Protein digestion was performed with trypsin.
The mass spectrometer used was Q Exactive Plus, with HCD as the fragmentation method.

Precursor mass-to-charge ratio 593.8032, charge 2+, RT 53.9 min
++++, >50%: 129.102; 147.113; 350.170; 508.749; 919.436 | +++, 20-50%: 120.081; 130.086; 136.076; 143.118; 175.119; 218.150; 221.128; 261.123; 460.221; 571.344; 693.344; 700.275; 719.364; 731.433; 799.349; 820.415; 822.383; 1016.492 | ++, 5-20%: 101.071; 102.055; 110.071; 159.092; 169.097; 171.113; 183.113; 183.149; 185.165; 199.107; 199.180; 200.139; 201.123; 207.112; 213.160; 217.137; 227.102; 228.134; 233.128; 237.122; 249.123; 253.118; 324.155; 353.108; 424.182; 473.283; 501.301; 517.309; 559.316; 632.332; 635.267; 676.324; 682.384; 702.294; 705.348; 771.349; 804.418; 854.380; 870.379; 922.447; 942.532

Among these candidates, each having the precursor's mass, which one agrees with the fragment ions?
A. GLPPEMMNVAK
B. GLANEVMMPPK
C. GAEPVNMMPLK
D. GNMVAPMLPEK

Candidate A: GLPPEMMNVAK.

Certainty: very strong, 99%
Peak annotations: imm. E at 102.055, y(1)-H2O at 129.102, y(1)-NH3 at 130.086, a(2) at 143.118, y(1) at 147.113, b(2) at 171.113, y(2)-H2O at 200.139, y(2)-NH3 at 201.123, y(2) at 218.150, int. PPE at 324.155, y(8) 2+ at 460.221, y(9) 2+ at 508.749, y(6) at 693.344, int. PPEMMN at 700.275, int. PEMMNV at 702.294, y(7) at 822.383, b(8) at 870.379, y(8) at 919.436, y(9) at 1016.492